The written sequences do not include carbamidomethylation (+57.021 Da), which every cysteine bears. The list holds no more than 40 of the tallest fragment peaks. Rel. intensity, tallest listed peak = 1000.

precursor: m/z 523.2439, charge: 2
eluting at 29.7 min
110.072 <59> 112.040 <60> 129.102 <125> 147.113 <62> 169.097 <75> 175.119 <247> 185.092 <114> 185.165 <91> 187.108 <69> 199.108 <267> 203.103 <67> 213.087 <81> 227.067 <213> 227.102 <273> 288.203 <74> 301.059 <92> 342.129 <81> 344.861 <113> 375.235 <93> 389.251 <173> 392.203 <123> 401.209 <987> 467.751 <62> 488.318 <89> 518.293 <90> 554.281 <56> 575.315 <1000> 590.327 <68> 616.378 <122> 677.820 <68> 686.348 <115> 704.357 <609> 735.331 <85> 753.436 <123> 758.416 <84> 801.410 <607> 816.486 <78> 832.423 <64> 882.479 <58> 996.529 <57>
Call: (ac)-SDPEGETLR, secure
Modified residues: acetylation on the N-terminus; Protein match: Outer dynein arm-docking complex subunit 4 (ODAD4, Q96NG3); Residues: 2-10; Observed mass: 1044.473 Da; Order not fixed by the main ion series: S1-D2
Ion assignments:
110.072 <59> [?] 112.040 <60> [?] 129.102 <125> [?] 147.113 <62> [?] 169.097 <75> [?] 175.119 <247> [y1] 185.092 <114> [int(DP-CO)] 185.165 <91> [?] 187.108 <69> [?] 199.108 <267> [int(PE-CO)] 203.103 <67> [?] 213.087 <81> [int(DP)] 227.067 <213> [b2-H2O] 227.102 <273> [int(PE)] 288.203 <74> [y2] 301.059 <92> [?] 342.129 <81> [b3] 344.861 <113> [?] 375.235 <93> [?] 389.251 <173> [y3] 392.203 <123> [y7-H2O 2+] 401.209 <987> [y7 2+] 467.751 <62> [?] 488.318 <89> [?] 518.293 <90> [y4] 554.281 <56> [?] 575.315 <1000> [y5] 590.327 <68> [?] 616.378 <122> [?] 677.820 <68> [?] 686.348 <115> [y6-H2O] 704.357 <609> [y6] 735.331 <85> [?] 753.436 <123> [?] 758.416 <84> [?] 801.410 <607> [y7] 816.486 <78> [?] 832.423 <64> [?] 882.479 <58> [?] 996.529 <57> [?]

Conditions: Sampled organism(s): Homo sapiens. Digestion enzyme: trypsin. The fragments were produced by HCD.